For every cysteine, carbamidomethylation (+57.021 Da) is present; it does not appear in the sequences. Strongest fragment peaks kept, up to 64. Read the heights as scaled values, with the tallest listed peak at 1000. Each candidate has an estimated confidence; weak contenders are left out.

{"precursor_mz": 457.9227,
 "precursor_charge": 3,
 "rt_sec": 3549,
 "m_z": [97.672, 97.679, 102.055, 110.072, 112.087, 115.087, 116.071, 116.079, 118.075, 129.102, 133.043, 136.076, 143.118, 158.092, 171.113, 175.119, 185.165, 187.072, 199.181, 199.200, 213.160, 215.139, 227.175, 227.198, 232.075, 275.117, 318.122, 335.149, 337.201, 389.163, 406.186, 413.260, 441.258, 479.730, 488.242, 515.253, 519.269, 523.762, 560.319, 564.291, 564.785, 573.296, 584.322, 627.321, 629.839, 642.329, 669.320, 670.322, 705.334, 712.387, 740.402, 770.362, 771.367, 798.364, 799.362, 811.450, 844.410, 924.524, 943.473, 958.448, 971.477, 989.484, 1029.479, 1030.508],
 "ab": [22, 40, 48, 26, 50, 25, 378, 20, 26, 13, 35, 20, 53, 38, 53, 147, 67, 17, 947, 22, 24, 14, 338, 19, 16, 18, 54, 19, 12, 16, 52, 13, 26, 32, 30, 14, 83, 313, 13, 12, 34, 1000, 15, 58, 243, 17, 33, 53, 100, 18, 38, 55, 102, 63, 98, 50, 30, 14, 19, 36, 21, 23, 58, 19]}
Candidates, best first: {"LLVANRGEIACR": "very high, 98%"}
Modifications: only the fixed ones | Precursor error: +0.7 ppm | Matched intensity: 73% | Backbone bonds with an ion: 9 of 11
Annotated peaks: 102.055: imm(E), 112.087: imm(R-NH3), 133.043: imm(C(cam)), 143.118: int(VA-CO), 158.092: y1-NH3, 171.113: int(VA), 175.119: y1, 185.165: int(LV-CO), 187.072: int(GE), 199.181: a2, 213.160: int(LV), 227.175: b2, 232.075: int(AC), 318.122: y2-NH3, 335.149: y2, 389.163: y3-NH3, 406.186: y3, 441.258: int(VANR), 479.730: y8-NH3 2+, 488.242: y8 2+, 515.253: y9-NH3 2+, 519.269: y4, 523.762: y9 2+, 564.291: y10-H2O 2+, 564.785: y10-NH3 2+, 573.296: y10 2+, 629.839: y11 2+, 705.334: y6, 844.410: y7-NH3, 958.448: y8-NH3

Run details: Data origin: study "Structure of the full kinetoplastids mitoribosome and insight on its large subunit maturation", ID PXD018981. The study's record names Leishmania tarentolae and Trypanosoma cruzi cruzi. Cryo-EM study of mitoribosomes purified from the kinetoplastid parasites Leishmania tarentolae and Trypanosoma cruzi. Proteomics of the purified mitoribosome samples identifies their protein composition. The two species are analysed separately, without a treatment comparison. Protease used: trypsin. Instrument = Q Exactive; fragmentation = HCD.